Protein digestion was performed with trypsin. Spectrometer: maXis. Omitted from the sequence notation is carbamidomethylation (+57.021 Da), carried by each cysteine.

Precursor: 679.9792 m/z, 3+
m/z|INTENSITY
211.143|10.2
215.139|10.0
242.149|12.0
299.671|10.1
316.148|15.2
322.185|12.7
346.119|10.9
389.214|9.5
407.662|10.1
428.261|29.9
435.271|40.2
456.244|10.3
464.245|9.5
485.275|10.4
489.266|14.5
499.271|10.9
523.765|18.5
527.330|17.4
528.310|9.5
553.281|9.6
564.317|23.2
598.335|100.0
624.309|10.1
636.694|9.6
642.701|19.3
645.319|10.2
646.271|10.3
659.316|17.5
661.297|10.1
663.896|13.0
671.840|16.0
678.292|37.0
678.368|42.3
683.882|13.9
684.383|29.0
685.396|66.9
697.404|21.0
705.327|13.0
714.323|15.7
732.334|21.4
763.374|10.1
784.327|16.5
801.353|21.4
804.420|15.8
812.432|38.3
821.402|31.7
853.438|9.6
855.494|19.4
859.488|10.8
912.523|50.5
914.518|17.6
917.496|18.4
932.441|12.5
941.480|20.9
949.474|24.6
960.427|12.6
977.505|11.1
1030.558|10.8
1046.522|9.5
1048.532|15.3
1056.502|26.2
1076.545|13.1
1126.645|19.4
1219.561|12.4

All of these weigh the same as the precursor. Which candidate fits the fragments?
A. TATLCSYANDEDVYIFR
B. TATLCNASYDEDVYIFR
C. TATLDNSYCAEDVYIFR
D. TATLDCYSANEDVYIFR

Answer: B (TATLCNASYDEDVYIFR). For the b and y ions, the match counts are 8 for A, 11 for B, 7 for C and 7 for D.

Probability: 0.99
Interpreted peaks:
299.671,y4^2
322.185,y2
346.119,internal-CNA
435.271,y3
598.335,y4
661.297,b6
697.404,y5
714.323,b7-18
732.334,b7
801.353,b8-18
812.432,y6
941.480,y7
960.427,y16-17^2
1056.502,y8
1219.561,y9